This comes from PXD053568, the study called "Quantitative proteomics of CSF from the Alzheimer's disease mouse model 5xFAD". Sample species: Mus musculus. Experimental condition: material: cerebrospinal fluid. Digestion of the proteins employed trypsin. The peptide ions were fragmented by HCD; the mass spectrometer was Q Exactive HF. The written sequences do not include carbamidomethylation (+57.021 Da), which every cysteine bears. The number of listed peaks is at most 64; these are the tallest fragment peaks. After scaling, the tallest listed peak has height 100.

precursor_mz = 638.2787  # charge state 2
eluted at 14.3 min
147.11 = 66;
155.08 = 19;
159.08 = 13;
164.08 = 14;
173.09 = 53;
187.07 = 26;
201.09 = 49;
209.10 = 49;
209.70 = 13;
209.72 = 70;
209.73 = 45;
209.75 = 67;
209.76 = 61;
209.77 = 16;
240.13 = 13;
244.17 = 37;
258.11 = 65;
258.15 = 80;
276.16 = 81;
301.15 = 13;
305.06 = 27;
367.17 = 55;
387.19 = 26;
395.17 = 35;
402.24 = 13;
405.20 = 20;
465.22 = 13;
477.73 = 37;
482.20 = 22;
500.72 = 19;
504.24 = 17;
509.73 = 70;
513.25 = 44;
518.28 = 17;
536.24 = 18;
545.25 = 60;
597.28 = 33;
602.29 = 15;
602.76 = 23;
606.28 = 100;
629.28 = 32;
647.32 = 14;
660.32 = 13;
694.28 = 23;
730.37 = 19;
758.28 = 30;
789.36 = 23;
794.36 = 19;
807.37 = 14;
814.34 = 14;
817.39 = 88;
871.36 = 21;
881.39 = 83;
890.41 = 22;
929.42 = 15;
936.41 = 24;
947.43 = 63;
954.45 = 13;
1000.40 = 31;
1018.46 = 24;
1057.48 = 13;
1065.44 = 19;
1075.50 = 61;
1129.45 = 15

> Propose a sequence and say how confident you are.
ADAHSM[Oxidation]ELEEK (confidence 99%)

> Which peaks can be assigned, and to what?
147.11 → y1
276.16 → y2
405.20 → y3
518.28 → y4
647.32 → y5
794.36 → y6
881.39 → y7
509.73 → y8 2+
545.25 → y9 2+
602.76 → y10 2+
187.07 → b2
258.11 → b3
395.17 → b4
482.20 → b5
758.28 → b7
871.36 → b8
1000.40 → b9
1129.45 → b10
258.15 → y2-H2O
387.19 → y3-H2O
730.37 → y6-CH4SO
817.39 → y7-CH4SO
954.45 → y8-CH4SO
477.73 → y8-CH4SO 2+
500.72 → y8-H2O 2+
513.25 → y9-CH4SO 2+
536.24 → y9-H2O 2+
694.28 → b7-CH4SO
807.37 → b8-CH4SO
936.41 → b9-CH4SO
1065.44 → b10-CH4SO
159.08 → a2
367.17 → a4
606.28 → parent-CH4SO 2+
629.28 → parent-H2O 2+
209.10 → AH internal

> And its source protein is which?
Secretogranin-1 (Chgb, P16014), residues 216 to 226.

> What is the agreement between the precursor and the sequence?
With a calculated m/z of 638.2797, the error comes to -1.6 ppm.

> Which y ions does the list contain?
y1, y2, y3, y4, y5, y6, y7, y8, y9 and y10.

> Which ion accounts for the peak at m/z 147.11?
The signal at m/z 147.11 corresponds to y1, namely the last residue (K), charge 1+.